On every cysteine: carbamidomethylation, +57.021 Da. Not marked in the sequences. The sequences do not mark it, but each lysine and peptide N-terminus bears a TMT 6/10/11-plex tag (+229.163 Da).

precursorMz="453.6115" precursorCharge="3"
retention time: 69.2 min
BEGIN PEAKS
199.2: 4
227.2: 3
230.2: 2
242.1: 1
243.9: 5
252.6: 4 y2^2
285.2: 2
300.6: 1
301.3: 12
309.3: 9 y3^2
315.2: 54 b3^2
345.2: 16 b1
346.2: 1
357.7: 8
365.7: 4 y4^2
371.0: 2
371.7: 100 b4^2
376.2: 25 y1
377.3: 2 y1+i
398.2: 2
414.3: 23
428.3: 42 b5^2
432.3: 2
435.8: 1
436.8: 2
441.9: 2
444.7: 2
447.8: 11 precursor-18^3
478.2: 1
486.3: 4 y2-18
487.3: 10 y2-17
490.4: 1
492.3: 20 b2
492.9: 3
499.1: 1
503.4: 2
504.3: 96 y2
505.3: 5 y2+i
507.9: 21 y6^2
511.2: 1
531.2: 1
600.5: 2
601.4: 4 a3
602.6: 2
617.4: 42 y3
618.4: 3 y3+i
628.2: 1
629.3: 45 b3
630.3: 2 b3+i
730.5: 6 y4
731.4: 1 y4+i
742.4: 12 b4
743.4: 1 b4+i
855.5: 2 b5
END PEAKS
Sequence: DFHLIQK
Conf.: near certain, 99%
PTMs: only the fixed ones; Formula: C58[13C]8H105N13[15N]2O15; Precursor error: +0.2 ppm; Cleavages seen: 6 of 6; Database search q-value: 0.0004; Taxon: Homo sapiens; Observed mass: 1357.813 Da

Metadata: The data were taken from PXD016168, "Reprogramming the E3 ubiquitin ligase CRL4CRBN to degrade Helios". The sample under study is from Homo sapiens. Experimental condition: run type: fraction series; strain: Jurkat; material: cells; health: T-cell acute lymphoblastic leukemia cell line; time: 4 hours; tmt channels: vehicle (DMSO) x3, ALV1 1 µM, ALV2 1 µM; fraction: 2. The proteins underwent trypsin digestion. Fragmentation: CID; instrument: Orbitrap Fusion Lumos. Fragment m/z values are accurate only to about 0.5.